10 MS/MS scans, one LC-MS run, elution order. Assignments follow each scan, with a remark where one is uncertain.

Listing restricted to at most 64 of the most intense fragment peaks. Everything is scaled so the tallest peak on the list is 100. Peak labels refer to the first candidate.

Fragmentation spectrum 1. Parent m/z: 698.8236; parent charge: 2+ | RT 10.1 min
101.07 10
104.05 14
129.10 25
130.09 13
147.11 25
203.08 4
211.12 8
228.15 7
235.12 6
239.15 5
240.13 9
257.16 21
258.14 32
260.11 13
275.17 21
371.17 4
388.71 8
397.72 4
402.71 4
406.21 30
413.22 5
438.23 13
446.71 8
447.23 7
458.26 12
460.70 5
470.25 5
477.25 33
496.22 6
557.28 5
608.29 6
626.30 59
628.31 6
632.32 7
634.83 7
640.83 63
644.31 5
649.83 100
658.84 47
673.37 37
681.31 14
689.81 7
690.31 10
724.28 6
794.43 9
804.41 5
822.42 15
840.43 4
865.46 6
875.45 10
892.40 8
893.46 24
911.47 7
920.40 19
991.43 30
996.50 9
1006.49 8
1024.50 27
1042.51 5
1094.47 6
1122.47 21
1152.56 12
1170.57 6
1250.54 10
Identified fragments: imm Q = 101.07, imm M = 104.05, y1-18 = 129.10, y1-17 = 130.09, y1 = 147.11, internal-AM = 203.08, b2-17 = 211.12, b2 = 228.15, y2-18 = 257.16, y2-17 = 258.14, internal-MQ = 260.11, y2 = 275.17, y3 = 406.21, b4 = 413.22, b10-98^2+ = 447.23, b9^2+ = 460.70, b5 = 470.25, y4 = 477.25, b10^2+ = 496.22, b6 = 557.28, b7-98 = 626.30, precursor-98^2+ = 649.83, y6 = 673.37, precursor-18^2+ = 689.81, precursor-17^2+ = 690.31, b7 = 724.28, b9-98 = 822.42, a9 = 892.40, b10-98 = 893.46, b9 = 920.40, b10 = 991.43, b11-98 = 1024.50, y10-18 = 1094.47, b11 = 1122.47, b12-98 = 1152.56, b12 = 1250.54
Interpretation: ARGQGSS(+79.97)PVAMQK
Est. probability: 95%
Competing matches: none
Mods: phosphorylation on S7
Explained intensity: 69%
Protein's organism: Homo sapiens
Order not fixed by the main ion series: A1-R2, G3-Q4, P8-V9

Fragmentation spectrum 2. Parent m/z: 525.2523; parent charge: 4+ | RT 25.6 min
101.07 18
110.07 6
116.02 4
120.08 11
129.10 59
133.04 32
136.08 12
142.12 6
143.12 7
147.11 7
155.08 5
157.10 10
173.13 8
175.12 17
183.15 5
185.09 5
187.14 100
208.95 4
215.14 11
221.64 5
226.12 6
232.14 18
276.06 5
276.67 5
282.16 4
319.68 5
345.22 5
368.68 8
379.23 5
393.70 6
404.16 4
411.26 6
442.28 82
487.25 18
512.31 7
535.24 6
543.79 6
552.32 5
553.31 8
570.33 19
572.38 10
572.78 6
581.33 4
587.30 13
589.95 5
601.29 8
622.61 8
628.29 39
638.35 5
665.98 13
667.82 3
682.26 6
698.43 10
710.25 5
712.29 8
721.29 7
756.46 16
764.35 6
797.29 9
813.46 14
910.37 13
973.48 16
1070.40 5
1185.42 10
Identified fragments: imm Q = 101.07, imm C(cam) = 133.04, imm Y = 136.08, y1 = 175.12, a2 = 187.14, b2 = 215.14, y4^2+ = 221.64, internal-QP = 226.12, y2 = 232.14, internal-C(+57.02)D = 276.06, y3 = 345.22, internal-C(+57.02)DK = 404.16, y4 = 442.28, y8^2+ = 487.25, y9^2+ = 543.79, y5-17 = 553.31, y5 = 570.33, y10^2+ = 587.30, y14^3+ = 589.95, b5 = 601.29, b15^3+ = 622.61, y15^3+ = 628.29, y16^3+ = 665.98, y6 = 698.43, b6 = 764.35, y7 = 813.46, y8 = 973.48
Interpretation: TIDRDYC(+57.02)SLC(+57.02)DKQPIGR picked at isotope +1
Est. probability: 99%
Competing matches: none
Mods: carbamidomethylation on C7 and carbamidomethylation on C10
Explained intensity: 62%
Protein's organism: Homo sapiens
Order not fixed by the main ion series: R4-D5

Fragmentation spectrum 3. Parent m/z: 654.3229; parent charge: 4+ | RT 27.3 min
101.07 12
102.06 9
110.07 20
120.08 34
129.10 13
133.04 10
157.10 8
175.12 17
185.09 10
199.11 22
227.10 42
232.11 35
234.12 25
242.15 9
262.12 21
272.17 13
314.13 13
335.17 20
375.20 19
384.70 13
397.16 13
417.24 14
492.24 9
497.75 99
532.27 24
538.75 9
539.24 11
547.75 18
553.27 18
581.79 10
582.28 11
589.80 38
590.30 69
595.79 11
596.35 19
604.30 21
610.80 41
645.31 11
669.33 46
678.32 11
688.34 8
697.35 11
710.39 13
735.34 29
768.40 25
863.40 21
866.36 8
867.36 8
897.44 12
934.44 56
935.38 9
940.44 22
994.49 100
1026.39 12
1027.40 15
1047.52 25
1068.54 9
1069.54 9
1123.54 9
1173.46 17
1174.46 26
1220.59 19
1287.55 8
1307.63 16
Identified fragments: imm Q = 101.07, imm E = 102.06, imm H = 110.07, a1 = 133.04, internal-SP-28 = 157.10, y1 = 175.12, internal-SP = 185.09, internal-PT = 199.11, internal-PE = 227.10, a2 = 232.11, internal-QL = 242.15, internal-SPE = 314.13, y5^2+ = 335.17, y6^2+ = 384.70, b3 = 397.16, y3 = 417.24, y8^2+ = 497.75, y4 = 532.27, b10-18^2+ = 538.75, b10-17^2+ = 539.24, b10^2+ = 547.75, y9-18^2+ = 553.27, b5 = 582.28, b11-17^2+ = 595.79, b11^2+ = 604.30, y10^2+ = 610.80, b12-17^2+ = 645.31, y5 = 669.33, b13-18^2+ = 688.34, b13^2+ = 697.35, y6 = 768.40, y7 = 897.44, y8 = 994.49, y9 = 1123.54, y10 = 1220.59, y11 = 1307.63
Interpretation: C(+57.02)VHGKGPTEQLVSPEPEVHDIER picked at isotope +1
Est. probability: 99%
Competing matches: none
Mods: carbamidomethylation on C1
Explained intensity: 58%
Protein's organism: Homo sapiens
Order not fixed by the main ion series: C1-H3, G4-K5, G6-Q10, I21-E22

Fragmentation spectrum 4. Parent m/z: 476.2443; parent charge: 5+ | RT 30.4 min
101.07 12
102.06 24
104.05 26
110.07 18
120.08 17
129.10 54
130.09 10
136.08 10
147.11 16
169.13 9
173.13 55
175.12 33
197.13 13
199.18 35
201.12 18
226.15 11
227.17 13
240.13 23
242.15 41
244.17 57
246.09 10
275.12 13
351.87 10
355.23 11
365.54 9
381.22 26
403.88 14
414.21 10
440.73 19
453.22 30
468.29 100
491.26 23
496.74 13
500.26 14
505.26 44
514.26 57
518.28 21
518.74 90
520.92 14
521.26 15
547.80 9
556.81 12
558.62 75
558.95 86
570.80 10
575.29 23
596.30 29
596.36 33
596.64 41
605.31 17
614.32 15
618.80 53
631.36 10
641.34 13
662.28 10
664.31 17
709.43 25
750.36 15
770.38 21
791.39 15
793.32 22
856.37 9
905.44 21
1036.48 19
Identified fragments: imm Q = 101.07, a1 = 102.06, imm M = 104.05, imm H = 110.07, y1-18 = 129.10, y1-17 = 130.09, y1 = 147.11, internal-IS-28 = 173.13, internal-IS = 201.12, y2-18 = 226.15, b2-18 = 240.13, y2 = 244.17, internal-MN = 246.09, internal-HH = 275.12, y3 = 381.22, internal-RQE = 414.21, b7-18^2+ = 440.73, y7^2+ = 453.22, b12^3+ = 491.26, b8-18^2+ = 505.26, b8^2+ = 514.26, y4 = 518.28, y8^2+ = 518.74, b9^2+ = 570.80, y9^2+ = 575.29, b5-18 = 596.30, b10-18^2+ = 605.31, b5 = 614.32, y10^2+ = 618.80, y5 = 631.36, y6 = 791.39, y7 = 905.44, y8 = 1036.48
Interpretation: EKENIRQEISIMNC(+57.02)LHHPK picked at isotope +1
Est. probability: 99%
Competing matches: none
Mods: carbamidomethylation on C14
Explained intensity: 54%
Protein's organism: Homo sapiens
Order not fixed by the main ion series: E1-I5, R6-E8

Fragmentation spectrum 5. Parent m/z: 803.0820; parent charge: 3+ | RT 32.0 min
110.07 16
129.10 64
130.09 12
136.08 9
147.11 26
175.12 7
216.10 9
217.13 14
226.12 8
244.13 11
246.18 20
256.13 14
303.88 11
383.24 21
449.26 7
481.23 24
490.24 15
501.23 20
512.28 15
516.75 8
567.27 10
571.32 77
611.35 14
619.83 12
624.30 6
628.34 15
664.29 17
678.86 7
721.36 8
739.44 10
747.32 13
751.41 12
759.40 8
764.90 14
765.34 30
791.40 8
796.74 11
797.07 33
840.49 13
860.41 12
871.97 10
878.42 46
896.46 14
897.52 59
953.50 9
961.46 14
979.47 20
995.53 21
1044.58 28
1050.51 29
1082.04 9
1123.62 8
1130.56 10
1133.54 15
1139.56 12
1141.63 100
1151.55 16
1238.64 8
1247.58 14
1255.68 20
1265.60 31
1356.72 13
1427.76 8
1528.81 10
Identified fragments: imm H = 110.07, y1-18 = 129.10, y1-17 = 130.09, imm Y = 136.08, y1 = 147.11, internal-TN = 216.10, b2-18 = 226.12, b2 = 244.13, y2 = 246.18, y3 = 383.24, y8^2+ = 449.26, b9-18^2+ = 481.23, b9^2+ = 490.24, b5 = 501.23, y4 = 512.28, b10-18^2+ = 516.75, b11-18^2+ = 567.27, y10^2+ = 571.32, y5 = 611.35, y11-17^2+ = 619.83, b12-18^2+ = 624.30, y11^2+ = 628.34, b6 = 664.29, y12^2+ = 678.86, y6 = 739.44, b7-18 = 747.32, y14^2+ = 764.90, b7 = 765.34, precursor-18^3+ = 796.74, precursor-17^3+ = 797.07, y7 = 840.49, b8-18 = 860.41, y16^2+ = 871.97, b8 = 878.42, y8 = 897.52, y17^2+ = 953.50, b9-18 = 961.46, b9 = 979.47, y9 = 1044.58, b10 = 1050.51, y10-18 = 1123.62, b21^2+ = 1130.56, b11-18 = 1133.54, y21^2+ = 1139.56, y10 = 1141.63, b11 = 1151.55, y11-17 = 1238.64, b12-18 = 1247.58, y11 = 1255.68, b12 = 1265.60, y12 = 1356.72, y13 = 1427.76, y14 = 1528.81
Interpretation: KDAGEYTITATNPFGTKVEHVK picked at isotope +1
Est. probability: 99%
Competing matches: none
Mods: none
Explained intensity: 89%
Protein's organism: Homo sapiens
Order not fixed by the main ion series: A3-E5

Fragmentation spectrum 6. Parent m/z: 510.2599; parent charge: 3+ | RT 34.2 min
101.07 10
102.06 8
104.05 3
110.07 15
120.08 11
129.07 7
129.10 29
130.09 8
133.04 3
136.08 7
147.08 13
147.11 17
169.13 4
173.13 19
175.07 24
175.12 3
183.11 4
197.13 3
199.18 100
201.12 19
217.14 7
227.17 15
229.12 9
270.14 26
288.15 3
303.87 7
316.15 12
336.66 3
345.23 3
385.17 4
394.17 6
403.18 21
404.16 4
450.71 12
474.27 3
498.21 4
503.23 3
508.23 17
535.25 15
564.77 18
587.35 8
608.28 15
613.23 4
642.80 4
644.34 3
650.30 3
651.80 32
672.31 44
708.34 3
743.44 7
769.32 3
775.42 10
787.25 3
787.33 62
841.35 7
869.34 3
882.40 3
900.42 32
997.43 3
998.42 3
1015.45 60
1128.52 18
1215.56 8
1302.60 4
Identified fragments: imm Q = 101.07, imm H = 110.07, y1-18 = 129.10, y1-17 = 130.09, imm Y = 136.08, y2-17^2+ = 147.08, y1 = 147.11, internal-LS-28 = 173.13, internal-SS = 175.07, internal-LS-18 = 183.11, a2 = 199.18, internal-LS = 201.12, b2 = 227.17, internal-LD = 229.12, internal-LSS-18 = 270.14, internal-LSS = 288.15, internal-SLD = 316.15, y5^2+ = 336.66, y6-18^2+ = 385.17, y6^2+ = 394.17, internal-SSLD = 403.18, y7^2+ = 450.71, y8^2+ = 508.23, y4 = 535.25, y9^2+ = 564.77, y10^2+ = 608.28, y11-18^2+ = 642.80, y11^2+ = 651.80, y5 = 672.31, y12^2+ = 708.34, y6-18 = 769.32, y6 = 787.33, y7-18 = 882.40, y7 = 900.42, y8-18 = 997.43, y8-17 = 998.42, y8 = 1015.45, y9 = 1128.52, y10 = 1215.56, y11 = 1302.60
Interpretation: LLSSLDIDHN(-17.03)QYK
Est. probability: 50%
Competing matches: LLSSLDIDHNQ(-17.03)YK, 25%; another sequence or form, 25%
Too few site-determining ions to place the modification firmly.

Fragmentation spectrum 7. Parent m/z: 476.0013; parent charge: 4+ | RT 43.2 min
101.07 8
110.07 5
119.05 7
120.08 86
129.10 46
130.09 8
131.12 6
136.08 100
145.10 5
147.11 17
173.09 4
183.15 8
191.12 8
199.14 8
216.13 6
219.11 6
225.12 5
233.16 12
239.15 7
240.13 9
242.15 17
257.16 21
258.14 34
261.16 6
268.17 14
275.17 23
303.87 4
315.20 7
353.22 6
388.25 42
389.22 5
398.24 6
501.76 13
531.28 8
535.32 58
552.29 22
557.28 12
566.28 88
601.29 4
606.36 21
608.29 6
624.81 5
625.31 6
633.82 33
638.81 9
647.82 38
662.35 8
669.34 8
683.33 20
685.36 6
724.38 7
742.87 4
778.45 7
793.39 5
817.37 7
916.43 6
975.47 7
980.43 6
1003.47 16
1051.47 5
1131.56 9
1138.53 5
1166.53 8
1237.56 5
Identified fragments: imm Q = 101.07, imm F = 120.08, y1-18 = 129.10, y1-17 = 130.09, imm Y = 136.08, y1 = 147.11, internal-AF-28 = 191.12, b2 = 216.13, internal-AF = 219.11, internal-FL-28 = 233.16, internal-LQ = 242.15, y2-18 = 257.16, y2-17 = 258.14, internal-FL = 261.16, y4^2+ = 268.17, y2 = 275.17, b3 = 315.20, y3 = 388.25, internal-FLQ = 389.22, b4-18 = 398.24, b9^2+ = 501.76, b5 = 531.28, y4 = 535.32, b10-18^2+ = 557.28, b10^2+ = 566.28, y5 = 606.36, b11-18^2+ = 638.81, b11^2+ = 647.82, b12^2+ = 683.33, y11^2+ = 685.36, y12^2+ = 742.87, y13^2+ = 793.39, b10 = 1131.56
Interpretation: KSVTDSIRDEYAFLQK picked at isotope +1
Est. probability: 99%
Competing matches: none
Mods: none
Explained intensity: 76%
Protein's organism: Homo sapiens
Order not fixed by the main ion series: K1-S2, S6-D9

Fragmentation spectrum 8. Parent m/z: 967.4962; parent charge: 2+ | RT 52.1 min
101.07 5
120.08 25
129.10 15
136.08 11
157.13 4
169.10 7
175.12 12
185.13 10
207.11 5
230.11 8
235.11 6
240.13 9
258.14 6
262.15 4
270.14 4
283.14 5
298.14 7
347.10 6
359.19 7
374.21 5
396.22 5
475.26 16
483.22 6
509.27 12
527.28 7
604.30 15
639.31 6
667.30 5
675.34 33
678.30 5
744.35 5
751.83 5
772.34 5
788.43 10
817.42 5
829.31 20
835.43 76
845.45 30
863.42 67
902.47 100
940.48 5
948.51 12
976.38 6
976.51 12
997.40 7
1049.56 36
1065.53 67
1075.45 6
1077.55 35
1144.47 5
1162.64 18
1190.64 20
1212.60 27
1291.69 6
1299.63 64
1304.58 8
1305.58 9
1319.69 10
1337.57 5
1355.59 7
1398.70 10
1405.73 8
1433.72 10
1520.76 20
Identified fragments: imm Q = 101.07, imm F = 120.08, a2 = 157.13, y1 = 175.12, b2 = 185.13, y2 = 262.15, b4-18 = 396.22, y5 = 639.31, a7 = 744.35, b7 = 772.34, y7-18 = 817.42, y7 = 835.43, y8 = 948.51, y9 = 1049.56, y10 = 1162.64, y11 = 1291.69, y12 = 1405.73, y13 = 1520.76
Interpretation: LATQS(+27.99)NEITIPVTFESR
Est. probability: 40%
Competing matches: LATQSNEITIPVT(+27.99)FESR, 20%; LATQSNEIT(+27.99)IPVTFESR, 15%; another sequence or form, 25%
Too few site-determining ions to place the modification firmly.

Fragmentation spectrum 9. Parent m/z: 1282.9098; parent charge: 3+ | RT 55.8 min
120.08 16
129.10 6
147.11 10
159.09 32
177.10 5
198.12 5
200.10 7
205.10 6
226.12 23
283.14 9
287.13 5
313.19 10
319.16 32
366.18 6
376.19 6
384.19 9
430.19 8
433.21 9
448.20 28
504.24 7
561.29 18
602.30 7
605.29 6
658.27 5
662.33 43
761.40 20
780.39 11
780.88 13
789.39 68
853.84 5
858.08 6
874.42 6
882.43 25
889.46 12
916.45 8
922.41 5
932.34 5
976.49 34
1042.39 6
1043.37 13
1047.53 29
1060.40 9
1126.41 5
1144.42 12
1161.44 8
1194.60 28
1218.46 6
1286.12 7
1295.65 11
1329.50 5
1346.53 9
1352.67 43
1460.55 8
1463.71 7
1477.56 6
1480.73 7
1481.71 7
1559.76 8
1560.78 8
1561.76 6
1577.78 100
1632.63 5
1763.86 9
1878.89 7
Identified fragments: imm F = 120.08, y1-18 = 129.10, y1 = 147.11, imm W = 159.09, internal-GF-28 = 177.10, internal-PQ-28 = 198.12, b2 = 200.10, internal-GF = 205.10, internal-PQ = 226.12, internal-PQG = 283.14, internal-QTG = 287.13, b3 = 313.19, y3 = 319.16, internal-FLD = 376.19, internal-PQGT = 384.19, y4-18 = 430.19, internal-GFLD = 433.21, y4 = 448.20, y5 = 561.29, internal-PQGTFA = 602.30, b6 = 658.27, y6 = 662.33, y7 = 761.40, y15-18^2+ = 780.39, y15-17^2+ = 780.88, y15^2+ = 789.39, y16^2+ = 882.43, y8 = 889.46, b8 = 932.34, y9 = 976.49, b9-18 = 1042.39, b9-17 = 1043.37, y10 = 1047.53, b9 = 1060.40, b10-17 = 1144.42, b10 = 1161.44, y11 = 1194.60, b11 = 1218.46, y12 = 1295.65, b12-17 = 1329.50, b12 = 1346.53, y13 = 1352.67, b13-17 = 1460.55, b13 = 1477.56, y14 = 1480.73, y15-18 = 1559.76, y15 = 1577.78, b15-17 = 1632.63, y16 = 1763.86, y17 = 1878.89
Interpretation: QAIDDDC(+57.02)NQTGQMTAGFLDWPQGTFASQVTLEGDK picked at isotope +2
Est. probability: 99%
Competing matches: none
Mods: carbamidomethylation on C7
Explained intensity: 90%
Protein's organism: Homo sapiens
Order not fixed by the main ion series: Q1-A2, C7-N8, T14-L18, G33-D34

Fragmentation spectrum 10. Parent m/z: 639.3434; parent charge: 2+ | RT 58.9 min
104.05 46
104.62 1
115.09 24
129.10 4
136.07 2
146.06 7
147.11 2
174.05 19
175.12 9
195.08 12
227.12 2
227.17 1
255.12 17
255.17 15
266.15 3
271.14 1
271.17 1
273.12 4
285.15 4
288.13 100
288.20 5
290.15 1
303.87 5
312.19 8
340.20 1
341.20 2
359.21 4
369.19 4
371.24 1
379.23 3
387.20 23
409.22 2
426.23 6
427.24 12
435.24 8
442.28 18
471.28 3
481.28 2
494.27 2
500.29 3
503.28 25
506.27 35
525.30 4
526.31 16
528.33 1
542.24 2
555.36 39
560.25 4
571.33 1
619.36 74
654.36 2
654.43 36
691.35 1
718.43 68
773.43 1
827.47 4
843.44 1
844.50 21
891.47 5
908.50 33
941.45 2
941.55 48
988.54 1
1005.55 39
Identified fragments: imm M = 104.05, y1 = 175.12, b2-18 = 227.12, y2-17 = 271.17, y2 = 288.20, y3-64 = 371.24, y3 = 435.24, y4-64 = 442.28, y4 = 506.27, b4-18 = 542.24, y5-64 = 555.36, b4 = 560.25, y5 = 619.36, y6-64 = 654.43, y6 = 718.43, b7 = 843.44
Interpretation: LMPW(+31.99)VLAM(+15.99)IR
Est. probability: 85%
Competing matches: another sequence or form, 15%
Mods: dioxidation on W4 and oxidation on M8
Explained intensity: 41%
Protein's organism: Homo sapiens
Order not fixed by the main ion series: L1-W4

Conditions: Species: Homo sapiens. Sample details: material: right atrium biopsy; clinical group: mitral valve regurgitation; fraction: 8. The sample was digested using trypsin. Acquired on Q Exactive with HCD.